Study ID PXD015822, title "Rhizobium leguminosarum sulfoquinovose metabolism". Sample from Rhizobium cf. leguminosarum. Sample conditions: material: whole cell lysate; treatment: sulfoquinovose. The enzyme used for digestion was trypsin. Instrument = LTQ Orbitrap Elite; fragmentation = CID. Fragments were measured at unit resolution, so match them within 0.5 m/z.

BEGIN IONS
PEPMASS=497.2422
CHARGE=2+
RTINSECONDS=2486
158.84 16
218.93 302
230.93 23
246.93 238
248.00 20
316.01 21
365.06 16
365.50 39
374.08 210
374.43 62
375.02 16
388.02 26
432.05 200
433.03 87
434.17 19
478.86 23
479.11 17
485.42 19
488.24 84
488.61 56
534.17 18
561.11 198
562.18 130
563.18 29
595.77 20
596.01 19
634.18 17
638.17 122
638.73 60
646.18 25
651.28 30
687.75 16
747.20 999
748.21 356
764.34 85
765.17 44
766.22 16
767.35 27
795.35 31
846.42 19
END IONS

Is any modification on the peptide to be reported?
No reportable modification.

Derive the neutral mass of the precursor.
Result 992.470 Da; calc: (m/z − 1.00728) × 2.

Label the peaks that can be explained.
a2: 218.93
b2: 246.93
y6^2+: 374.08
y4: 432.05
precursor-H2O^2+: 488.24
y5: 561.11
b4: 562.18
b4 isotope: 563.18
y6: 747.20
y6 isotope: 748.21

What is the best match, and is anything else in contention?
FVWEGAER
Confidence: 0.99
Also possible: n/a

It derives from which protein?
DUF2948 family protein (A4A59_19560, A0A154IH89, Rhizobium leguminosarum), residues 47 to 54; it is shared, with other genes numbering 13.

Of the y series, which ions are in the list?
y4, y5 and y6.

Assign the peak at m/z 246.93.
m/z 246.93 is identified as b2, representing the first 2 residues (FV), charge 1+.

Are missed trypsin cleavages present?
Count: 0.